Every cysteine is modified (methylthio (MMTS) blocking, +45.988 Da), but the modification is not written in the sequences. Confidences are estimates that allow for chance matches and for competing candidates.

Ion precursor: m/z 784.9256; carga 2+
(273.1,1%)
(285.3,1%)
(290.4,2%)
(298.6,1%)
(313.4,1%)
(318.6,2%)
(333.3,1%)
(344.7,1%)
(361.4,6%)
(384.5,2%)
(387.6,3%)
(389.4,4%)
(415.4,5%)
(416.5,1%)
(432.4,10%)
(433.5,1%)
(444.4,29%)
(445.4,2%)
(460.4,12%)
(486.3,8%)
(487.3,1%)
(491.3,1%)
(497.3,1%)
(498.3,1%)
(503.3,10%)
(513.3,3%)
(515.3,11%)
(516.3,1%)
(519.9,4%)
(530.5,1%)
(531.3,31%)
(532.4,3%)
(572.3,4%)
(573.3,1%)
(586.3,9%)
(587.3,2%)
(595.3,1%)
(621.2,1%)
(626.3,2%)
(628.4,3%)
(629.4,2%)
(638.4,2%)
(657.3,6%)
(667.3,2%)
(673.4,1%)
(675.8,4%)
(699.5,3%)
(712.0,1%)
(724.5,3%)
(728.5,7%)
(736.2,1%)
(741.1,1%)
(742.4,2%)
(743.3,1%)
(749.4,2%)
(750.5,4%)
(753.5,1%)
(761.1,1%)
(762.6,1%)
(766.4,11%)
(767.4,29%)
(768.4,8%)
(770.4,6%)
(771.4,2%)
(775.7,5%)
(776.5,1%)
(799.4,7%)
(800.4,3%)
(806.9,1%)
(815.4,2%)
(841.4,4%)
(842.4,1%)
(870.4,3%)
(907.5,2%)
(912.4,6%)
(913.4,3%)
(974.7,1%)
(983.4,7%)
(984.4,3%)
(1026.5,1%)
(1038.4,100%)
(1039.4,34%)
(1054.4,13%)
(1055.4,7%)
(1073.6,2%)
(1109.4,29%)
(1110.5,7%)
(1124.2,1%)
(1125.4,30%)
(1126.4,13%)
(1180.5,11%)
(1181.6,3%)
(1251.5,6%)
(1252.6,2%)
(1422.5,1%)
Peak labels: y4 = 444.4; y5 +A = 515.3; y6 +A = 586.3; y7 +A = 657.3; y8 +A = 728.5; y9 +A = 799.4; y10 +A = 870.4; y12 +PA = 1038.4; y12++ = 519.9; y13 +A = 1109.4; y14 +A = 1180.5; y15 +A = 1251.5; y16++ +V = 675.8; b5 = 460.4; b6 +A = 531.3; b7 +P = 628.4; b8 +A = 699.5; b9 +A = 770.4; b10 +A = 841.4; b11 +A = 912.4; b12 +A = 983.4; b13 +A = 1054.4; b14 +A = 1125.4; b6-H2O = 513.3; a6 = 503.3; a9 = 742.4; y4 iso1 = 445.4; y5 iso1 = 516.3; b6 iso1 = 532.4; y6 iso1 = 587.3; b7 iso1 = 629.4; b9 iso1 = 771.4; y9 iso1 = 800.4; b10 iso1 = 842.4; b11 iso1 = 913.4; b12 iso1 = 984.4; y12 iso1 = 1039.4; b13 iso1 = 1055.4; y13 iso1 = 1110.5; b14 iso1 = 1126.4; y14 iso1 = 1181.6; y15 iso1 = 1252.6
Sequence: FAVAAAPAAAAAAAPEAK [99%]
Modifications: none
Error: +0.5 ppm
Backbone bonds with an ion: 13 of 17
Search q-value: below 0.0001
Taxon: Bemisia tabaci
Neutral mass: 1567.837 Da
Order taken from the database: F1-A2, P15-K18

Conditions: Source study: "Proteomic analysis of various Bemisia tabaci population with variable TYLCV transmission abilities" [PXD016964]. Sample organism: Bemisia tabaci. Experimental condition: material: whole adult insects; medium: cotton seedlings. Proteins were subjected to digestion with trypsin. Instrument for these spectra: LTQ Orbitrap Velos. MS2 resolution: low (0.5 m/z tolerance).